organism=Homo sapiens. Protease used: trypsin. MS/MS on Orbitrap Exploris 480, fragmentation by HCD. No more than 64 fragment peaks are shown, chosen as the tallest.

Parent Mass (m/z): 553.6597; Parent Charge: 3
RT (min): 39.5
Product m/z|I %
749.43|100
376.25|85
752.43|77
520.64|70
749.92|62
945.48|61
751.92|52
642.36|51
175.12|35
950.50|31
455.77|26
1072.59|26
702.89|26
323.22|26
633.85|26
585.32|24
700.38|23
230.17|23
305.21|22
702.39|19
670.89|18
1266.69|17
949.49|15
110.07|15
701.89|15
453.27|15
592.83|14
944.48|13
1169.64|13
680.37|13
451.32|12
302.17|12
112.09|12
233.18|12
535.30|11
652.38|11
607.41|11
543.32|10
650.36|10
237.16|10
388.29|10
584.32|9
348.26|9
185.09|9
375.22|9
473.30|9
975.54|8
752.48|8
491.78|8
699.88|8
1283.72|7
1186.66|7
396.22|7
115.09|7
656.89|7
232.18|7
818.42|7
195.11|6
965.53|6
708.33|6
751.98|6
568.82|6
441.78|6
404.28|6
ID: (tmtpro)-APPPSRPPPRPSV
Reliability: 0.99
Mass error: -1.0 ppm
Explained intensity: 40%
Backbone bonds with an ion: 6 of 12
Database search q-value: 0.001
From protein: Anthrax toxin receptor 1 (ANTXR1, Q9H6X2)
Observed mass: 1657.957 Da
Residues the ladder does not order: P3-S5, P8-R10, P11-V13
Marked peaks:
mz,ion
112.09,imm R-NH3
302.17,y(3)+
305.21,whole tag
348.26,a(1)+
375.22,y(7)++
376.25,b(1)+
396.22,y(11)+++
453.27,y(8)++
455.77,b(6)++
473.30,b(2)+
535.30,internal PPPSR
585.32,y(11)-NH3++
633.85,y(12)-NH3++
642.36,y(12)++
652.38,y(6)+
670.89,b(10)-NH3++
749.43,y(7)+
975.54,y(9)-NH3+
1072.59,y(10)-NH3+
1169.64,y(11)-NH3+
1186.66,y(11)+
1266.69,y(12)-NH3+
1283.72,y(12)+